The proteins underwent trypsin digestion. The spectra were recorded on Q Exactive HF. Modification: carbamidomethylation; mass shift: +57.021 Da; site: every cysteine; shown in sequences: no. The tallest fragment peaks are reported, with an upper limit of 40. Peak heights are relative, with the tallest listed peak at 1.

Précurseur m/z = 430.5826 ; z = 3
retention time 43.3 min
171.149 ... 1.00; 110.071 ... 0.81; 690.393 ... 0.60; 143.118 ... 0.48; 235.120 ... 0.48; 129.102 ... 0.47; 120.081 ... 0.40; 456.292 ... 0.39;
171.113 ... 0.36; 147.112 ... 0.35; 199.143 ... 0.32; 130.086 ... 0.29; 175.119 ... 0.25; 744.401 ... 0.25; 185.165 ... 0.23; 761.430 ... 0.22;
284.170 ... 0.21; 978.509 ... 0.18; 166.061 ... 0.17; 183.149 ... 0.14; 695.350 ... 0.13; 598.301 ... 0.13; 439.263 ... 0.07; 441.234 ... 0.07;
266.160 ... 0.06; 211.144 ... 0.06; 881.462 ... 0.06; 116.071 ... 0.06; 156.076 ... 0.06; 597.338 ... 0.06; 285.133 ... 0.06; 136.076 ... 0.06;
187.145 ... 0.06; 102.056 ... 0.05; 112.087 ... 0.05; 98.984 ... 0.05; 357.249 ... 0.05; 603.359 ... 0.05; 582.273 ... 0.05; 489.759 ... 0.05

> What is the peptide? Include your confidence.
VVIPHFEALHK
P(correct): 99%

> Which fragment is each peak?
102.06 imm E
110.07 imm H
120.08 imm F
129.10 y1-H2O+
130.09 y1-NH3+
147.11 y1+
171.15 a2+
183.15 internal IP-CO
199.14 b2+
211.14 internal IP
235.12 internal PH
266.16 y2-H2O+
284.17 y2+
285.13 internal HF
441.23 y7++
489.76 y8++
597.34 y5+
695.35 internal PHFEAL
744.40 y6+
881.46 y7+
978.51 y8+

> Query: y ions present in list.
y1, y2, y5, y6, y7 and y8.

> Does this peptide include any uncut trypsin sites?
None present.